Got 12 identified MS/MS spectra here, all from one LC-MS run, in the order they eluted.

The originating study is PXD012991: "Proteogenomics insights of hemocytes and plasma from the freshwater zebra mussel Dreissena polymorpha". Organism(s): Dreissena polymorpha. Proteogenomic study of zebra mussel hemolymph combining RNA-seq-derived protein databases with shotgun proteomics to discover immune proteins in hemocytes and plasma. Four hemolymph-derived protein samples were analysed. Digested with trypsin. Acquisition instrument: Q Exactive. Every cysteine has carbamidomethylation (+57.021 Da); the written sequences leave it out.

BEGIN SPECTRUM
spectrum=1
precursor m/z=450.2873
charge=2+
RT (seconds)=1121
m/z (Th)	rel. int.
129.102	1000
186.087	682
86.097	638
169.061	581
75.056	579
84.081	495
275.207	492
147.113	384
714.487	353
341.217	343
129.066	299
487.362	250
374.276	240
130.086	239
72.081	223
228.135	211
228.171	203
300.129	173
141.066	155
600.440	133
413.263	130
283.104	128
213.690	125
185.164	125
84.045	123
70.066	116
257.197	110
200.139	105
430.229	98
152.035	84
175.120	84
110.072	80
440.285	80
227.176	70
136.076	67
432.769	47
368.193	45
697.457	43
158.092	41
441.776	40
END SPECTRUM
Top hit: GQNLLVKK
Estimated probability: 99%
PTMs: none
Backbone bonds with an ion: 6 of 7
Order not shown by the fragments: G1-Q2
What each peak is:
147.113,y1
275.207,y2
374.276,y3
487.362,y4
600.440,y5
714.487,y6
186.087,b2
300.129,b3
129.102,y1-H2O
130.086,y1-NH3
257.197,y2-H2O
697.457,y6-NH3
413.263,y7-NH3^2+
169.061,b2-NH3
283.104,b3-NH3
158.092,a2
441.776,precursor-NH3^2+
200.139,int NL-CO
227.176,int LL
228.135,int NL
228.171,int VK
341.217,int NLL
440.285,int NLLV
72.081,Imm-V
84.045,Imm-Q-NH3
84.081,Imm-K-NH3
86.097,Imm-L/I

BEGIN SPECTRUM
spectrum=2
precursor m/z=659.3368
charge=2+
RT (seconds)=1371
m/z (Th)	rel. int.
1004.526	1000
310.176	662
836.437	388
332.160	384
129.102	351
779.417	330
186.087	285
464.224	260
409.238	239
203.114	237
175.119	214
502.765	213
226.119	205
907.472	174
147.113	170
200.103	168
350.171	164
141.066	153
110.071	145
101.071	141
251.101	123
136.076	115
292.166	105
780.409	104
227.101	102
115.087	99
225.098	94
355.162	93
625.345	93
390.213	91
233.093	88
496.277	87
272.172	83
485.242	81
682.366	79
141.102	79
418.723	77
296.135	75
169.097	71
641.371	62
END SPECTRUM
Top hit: GGAQPAGPGPANAPR
Estimated probability: 99%
PTMs: none
Backbone bonds with an ion: 9 of 14
Order not shown by the fragments: G1-A3, P10-A13
What each peak is:
175.119,y1
272.172,y2
625.345,y6
682.366,y7
779.417,y8
390.213,y8^2+
836.437,y9
418.723,y9^2+
907.472,y10
1004.526,y11
502.765,y11^2+
186.087,b3
296.135,b4-H2O
464.224,b6-H2O
141.102,int PA-CO
169.097,int PA
200.103,int AQ
226.119,int QP
101.071,Imm-Q

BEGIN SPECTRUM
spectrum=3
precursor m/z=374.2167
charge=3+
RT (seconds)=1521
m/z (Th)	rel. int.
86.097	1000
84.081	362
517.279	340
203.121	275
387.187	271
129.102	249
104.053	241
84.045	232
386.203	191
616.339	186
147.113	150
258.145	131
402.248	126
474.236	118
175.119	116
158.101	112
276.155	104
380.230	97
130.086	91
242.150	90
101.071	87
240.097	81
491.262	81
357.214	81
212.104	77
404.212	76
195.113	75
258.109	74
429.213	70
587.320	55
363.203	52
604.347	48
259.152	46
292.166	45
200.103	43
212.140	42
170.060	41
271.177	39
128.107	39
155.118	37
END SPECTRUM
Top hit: KYAQIIQEK
Estimated probability: 99%
PTMs: none
Backbone bonds with an ion: 7 of 8
Order not shown by the fragments: K1-Y2
What each peak is:
147.113,y1
276.155,y2
404.212,y3
259.152,y4^2+
292.166,b2
363.203,b3
491.262,b4
604.347,b5
129.102,y1-H2O
130.086,y1-NH3
258.145,y2-H2O
386.203,y3-H2O
387.187,y3-NH3
474.236,b4-NH3
587.320,b5-NH3
200.103,int AQ
240.097,int QE-H2O
242.150,int QI
258.109,int QE
84.045,Imm-E-H2O
84.081,Imm-K-NH3
86.097,Imm-L/I
101.071,Imm-Q

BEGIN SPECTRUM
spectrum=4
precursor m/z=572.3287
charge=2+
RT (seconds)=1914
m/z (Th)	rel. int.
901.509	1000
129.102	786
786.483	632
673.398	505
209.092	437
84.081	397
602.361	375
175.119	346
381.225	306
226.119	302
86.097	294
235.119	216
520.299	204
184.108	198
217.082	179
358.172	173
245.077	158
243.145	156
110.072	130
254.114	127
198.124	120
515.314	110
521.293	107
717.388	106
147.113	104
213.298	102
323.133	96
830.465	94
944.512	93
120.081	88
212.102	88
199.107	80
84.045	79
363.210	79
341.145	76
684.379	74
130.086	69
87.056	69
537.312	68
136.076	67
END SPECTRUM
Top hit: NKDLASQIVR
Estimated probability: 99%
PTMs: none
Backbone bonds with an ion: 5 of 9
Order not shown by the fragments: N1-K2, S6-V9
What each peak is:
175.119,y1
602.361,y5
673.398,y6
786.483,y7
901.509,y8
243.145,b2
358.172,b3
226.119,b2-NH3
341.145,b3-NH3
87.056,a1
84.045,Imm-Q-NH3
84.081,Imm-K-NH3
86.097,Imm-L/I

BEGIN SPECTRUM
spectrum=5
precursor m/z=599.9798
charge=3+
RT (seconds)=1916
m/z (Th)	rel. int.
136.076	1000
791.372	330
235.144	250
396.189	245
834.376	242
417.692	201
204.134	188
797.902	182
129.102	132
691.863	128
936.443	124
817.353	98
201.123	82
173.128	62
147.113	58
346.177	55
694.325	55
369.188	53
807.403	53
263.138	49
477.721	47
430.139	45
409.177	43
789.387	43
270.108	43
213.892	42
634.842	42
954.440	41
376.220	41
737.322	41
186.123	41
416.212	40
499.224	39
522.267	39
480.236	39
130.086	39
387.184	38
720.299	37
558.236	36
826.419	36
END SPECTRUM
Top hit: RPDAEYARPVINPDGK
Estimated probability: 90%
PTMs: none
Backbone bonds with an ion: 6 of 15
Order not shown by the fragments: R1-D3, A4-R8, P9-I11, P13-D14
What each peak is:
147.113,y1
204.134,y2
416.212,y4
369.188,b3
480.236,b8^2+
634.842,b11^2+
691.863,b12^2+
797.902,b14^2+
826.419,b15^2+
129.102,y1-H2O
130.086,y1-NH3
186.123,y2-H2O
789.387,b14-NH3^2+
270.108,int PDG
136.076,Imm-Y

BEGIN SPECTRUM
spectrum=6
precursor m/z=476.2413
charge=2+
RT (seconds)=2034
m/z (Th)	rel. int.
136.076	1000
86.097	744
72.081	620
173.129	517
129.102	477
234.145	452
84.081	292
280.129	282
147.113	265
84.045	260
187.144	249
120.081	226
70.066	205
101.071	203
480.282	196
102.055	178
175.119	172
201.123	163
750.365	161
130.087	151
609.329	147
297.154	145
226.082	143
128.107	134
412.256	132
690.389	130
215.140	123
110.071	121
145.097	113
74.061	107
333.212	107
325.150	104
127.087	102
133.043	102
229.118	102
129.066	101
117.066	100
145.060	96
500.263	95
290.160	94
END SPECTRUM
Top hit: ENVEFVSK
Estimated probability: 99%
PTMs: none
Backbone bonds with an ion: 5 of 7
Order not shown by the fragments: E1-V3
What each peak is:
147.113,y1
234.145,y2
333.212,y3
480.282,y4
609.329,y5
129.102,y1-H2O
130.087,y1-NH3
226.082,b2-H2O
325.150,b3-H2O
102.055,a1
72.081,Imm-V
84.045,Imm-E-H2O
84.081,Imm-K-NH3
120.081,Imm-F

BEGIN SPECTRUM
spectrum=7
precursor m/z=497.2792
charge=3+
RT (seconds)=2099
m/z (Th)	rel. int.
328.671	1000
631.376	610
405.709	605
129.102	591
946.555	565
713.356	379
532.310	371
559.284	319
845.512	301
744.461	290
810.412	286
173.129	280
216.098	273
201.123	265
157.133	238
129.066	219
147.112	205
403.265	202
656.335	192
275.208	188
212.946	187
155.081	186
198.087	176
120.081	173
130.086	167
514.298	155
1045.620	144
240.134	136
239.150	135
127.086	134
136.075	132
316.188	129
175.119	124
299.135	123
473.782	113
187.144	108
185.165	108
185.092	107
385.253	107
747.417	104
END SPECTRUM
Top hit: AGTNTVTTLVEQKK
Estimated probability: 99%
PTMs: none
Backbone bonds with an ion: 10 of 13
Order not shown by the fragments: A1-G2, T3-T5
What each peak is:
147.112,y1
275.208,y2
403.265,y3
532.310,y4
631.376,y5
316.188,y5^2+
744.461,y6
845.512,y7
946.555,y8
473.782,y8^2+
1045.620,y9
129.066,b2
129.102,y1-H2O
130.086,y1-NH3
385.253,y3-H2O
514.298,y4-H2O
Likely co-fragmented peptide: ALPGPPDATR [z=2] - y1 175.119, y5 559.284, y6 656.335, y7 713.356, y8 810.412

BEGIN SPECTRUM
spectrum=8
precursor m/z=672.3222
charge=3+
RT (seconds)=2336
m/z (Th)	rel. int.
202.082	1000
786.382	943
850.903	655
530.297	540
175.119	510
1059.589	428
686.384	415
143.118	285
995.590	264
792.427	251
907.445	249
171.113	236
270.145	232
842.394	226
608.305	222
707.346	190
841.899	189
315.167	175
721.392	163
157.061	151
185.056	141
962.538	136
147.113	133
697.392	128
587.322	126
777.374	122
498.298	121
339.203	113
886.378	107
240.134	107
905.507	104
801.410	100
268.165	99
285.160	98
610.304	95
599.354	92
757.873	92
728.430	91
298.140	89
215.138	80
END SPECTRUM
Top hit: SNLEGTGHFRDDSPVLDR
Estimated probability: 99%
PTMs: none
Backbone bonds with an ion: 10 of 17
Order not shown by the fragments: S1-N2, G7-H8, F9-D11, P14-D17
What each peak is:
175.119,y1
599.354,y5
686.384,y6
801.410,y7
610.304,y10^2+
707.346,y12^2+
757.873,y13^2+
786.382,y14^2+
850.903,y15^2+
907.445,y16^2+
202.082,b2
315.167,b3
777.374,y14-H2O^2+
841.899,y15-H2O^2+
842.394,y15-NH3^2+
185.056,b2-NH3
298.140,b3-NH3

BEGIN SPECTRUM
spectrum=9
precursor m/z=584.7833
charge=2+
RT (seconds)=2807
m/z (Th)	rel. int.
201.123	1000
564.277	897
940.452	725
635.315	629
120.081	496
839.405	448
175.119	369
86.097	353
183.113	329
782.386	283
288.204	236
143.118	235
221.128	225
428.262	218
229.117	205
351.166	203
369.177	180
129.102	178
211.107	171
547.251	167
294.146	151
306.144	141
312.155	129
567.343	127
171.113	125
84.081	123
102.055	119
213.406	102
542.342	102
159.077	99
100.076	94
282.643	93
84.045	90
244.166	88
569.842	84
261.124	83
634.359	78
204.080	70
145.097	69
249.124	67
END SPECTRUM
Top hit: EVTGFAPYER
Estimated probability: 99%
PTMs: none
Backbone bonds with an ion: 6 of 9
Order not shown by the fragments: E1-V2, P7-E9
What each peak is:
175.119,y1
564.277,y4
635.315,y5
782.386,y6
839.405,y7
940.452,y8
229.117,b2
547.251,y4-NH3
211.107,b2-H2O
312.155,b3-H2O
369.177,b4-H2O
102.055,a1
201.123,a2
159.077,int TG
261.124,int PY
306.144,int TGF
84.045,Imm-E-H2O
120.081,Imm-F

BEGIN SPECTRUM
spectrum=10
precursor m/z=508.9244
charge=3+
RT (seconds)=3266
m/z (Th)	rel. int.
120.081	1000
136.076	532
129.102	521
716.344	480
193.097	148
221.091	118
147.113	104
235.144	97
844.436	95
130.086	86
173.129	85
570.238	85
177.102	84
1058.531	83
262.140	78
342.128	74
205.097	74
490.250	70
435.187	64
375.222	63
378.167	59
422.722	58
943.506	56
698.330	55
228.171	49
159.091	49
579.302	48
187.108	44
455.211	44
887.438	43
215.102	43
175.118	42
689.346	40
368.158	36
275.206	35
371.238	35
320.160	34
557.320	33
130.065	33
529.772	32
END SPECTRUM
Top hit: FGYVDVKPEDLDK
Estimated probability: 99%
PTMs: none
Backbone bonds with an ion: 11 of 12
Order not shown by the fragments: P8-E9
What each peak is:
147.113,y1
262.140,y2
375.222,y3
490.250,y4
716.344,y6
844.436,y7
422.722,y7^2+
943.506,y8
1058.531,y9
529.772,y9^2+
579.302,y10^2+
689.346,y12^2+
205.097,b2
368.158,b3
129.102,y1-H2O
130.086,y1-NH3
698.330,y6-H2O
177.102,a2
187.108,int VD-CO
193.097,int GY-CO
215.102,int VD
221.091,int GY
228.171,int VK
320.160,int GYV
342.128,int PED
378.167,int YVD
435.187,int GYVD
455.211,int PEDL
570.238,int PEDLD
120.081,Imm-F
136.076,Imm-Y

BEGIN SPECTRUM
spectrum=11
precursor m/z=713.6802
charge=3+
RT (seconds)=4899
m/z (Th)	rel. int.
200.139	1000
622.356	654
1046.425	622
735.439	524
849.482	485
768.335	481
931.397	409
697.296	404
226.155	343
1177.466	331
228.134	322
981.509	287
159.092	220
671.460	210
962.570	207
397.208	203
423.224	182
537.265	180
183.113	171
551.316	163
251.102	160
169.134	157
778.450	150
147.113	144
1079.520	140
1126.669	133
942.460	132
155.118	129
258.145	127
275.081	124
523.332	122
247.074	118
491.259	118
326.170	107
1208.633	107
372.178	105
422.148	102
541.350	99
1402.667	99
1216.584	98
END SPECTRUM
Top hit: NLPKPVDALMEYACNFEK
Estimated probability: 90%
PTMs: only the fixed ones
Backbone bonds with an ion: 7 of 17
Order not shown by the fragments: N1-L2, P3-E11, F16-E17
What each peak is:
147.113,y1
423.224,y3
537.265,y4
697.296,y5
768.335,y6
931.397,y7
228.134,b2
1208.633,b11
258.145,y2-H2O
200.139,a2
422.148,int CNF

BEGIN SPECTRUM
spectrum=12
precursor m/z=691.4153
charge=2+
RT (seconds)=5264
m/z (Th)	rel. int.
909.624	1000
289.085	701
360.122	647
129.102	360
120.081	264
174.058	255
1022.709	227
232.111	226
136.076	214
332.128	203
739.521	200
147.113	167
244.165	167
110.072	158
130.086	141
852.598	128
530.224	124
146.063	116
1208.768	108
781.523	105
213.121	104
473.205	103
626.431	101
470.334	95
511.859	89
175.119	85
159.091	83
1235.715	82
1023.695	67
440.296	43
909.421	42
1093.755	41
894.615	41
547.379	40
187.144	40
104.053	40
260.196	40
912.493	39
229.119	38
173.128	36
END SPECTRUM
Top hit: (ac)-MDAIGLLRPLLK
Estimated probability: 99%
PTMs: acetylation on the N-terminus
Backbone bonds with an ion: 10 of 11
Order not shown by the fragments: P9-L10
What each peak is:
147.113,y1
260.196,y2
470.334,y4
626.431,y5
739.521,y6
852.598,y7
909.624,y8
1022.709,y9
511.859,y9^2+
1093.755,y10
547.379,y10^2+
1208.768,y11
174.058,b1
289.085,b2
360.122,b3
473.205,b4
530.224,b5
912.493,b8
1235.715,b11
129.102,y1-H2O
130.086,y1-NH3
146.063,a1
332.128,a3
440.296,int GLLR
104.053,Imm-M